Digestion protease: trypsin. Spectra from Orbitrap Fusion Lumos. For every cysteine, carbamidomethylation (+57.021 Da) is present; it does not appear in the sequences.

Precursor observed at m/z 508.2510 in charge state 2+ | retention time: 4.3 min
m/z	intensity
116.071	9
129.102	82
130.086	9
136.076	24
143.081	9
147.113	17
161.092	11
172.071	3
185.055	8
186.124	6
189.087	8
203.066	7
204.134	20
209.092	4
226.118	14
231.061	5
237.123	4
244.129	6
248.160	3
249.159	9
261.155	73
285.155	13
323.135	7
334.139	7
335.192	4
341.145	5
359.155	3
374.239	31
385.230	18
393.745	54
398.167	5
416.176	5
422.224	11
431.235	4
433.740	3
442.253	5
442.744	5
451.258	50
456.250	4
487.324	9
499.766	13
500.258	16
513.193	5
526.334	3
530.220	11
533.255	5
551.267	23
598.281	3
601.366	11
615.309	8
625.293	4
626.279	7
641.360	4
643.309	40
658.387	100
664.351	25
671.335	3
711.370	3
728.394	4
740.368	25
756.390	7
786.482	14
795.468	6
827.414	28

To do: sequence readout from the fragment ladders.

The neutral mass of the precursor (m/z 508.2510, 2+) is 1014.487 Da.

Start at 19.018 (water plus a proton) and follow the y series from the C-terminus:
y1 147.113: +128.095 = K
y2 248.160: +101.047 = T
y3 335.192: +87.032 = S
y4 422.224: +87.032 = S
y5 551.267: +129.043 = E
y6 664.351: +113.084 = L/I
y7 827.414: +163.063 = Y
The gap from the last y ion to the whole peptide (MH+) is 188.08, which corresponds to a gap consistent with G + M, or S + T

Partial sequence: [188.08 Da]YLESSTK. L is written for L/I.

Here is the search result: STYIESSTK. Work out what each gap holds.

The gap of 188.08 is ST, calculated 188.080.
Its calculated mass is 1014.487 Da, and the precursor gives 1014.487.

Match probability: 99%
Marked peaks: 147.11 = y1, 248.16 = y2, 335.19 = y3, 422.22 = y4, 551.27 = y5, 664.35 = y6, 827.41 = y7, 189.09 = b2, 129.10 = y1-H2O, 130.09 = y1-NH3, 533.26 = y5-H2O, 334.14 = b3-H2O, 161.09 = a2, 136.08 = imm(Y)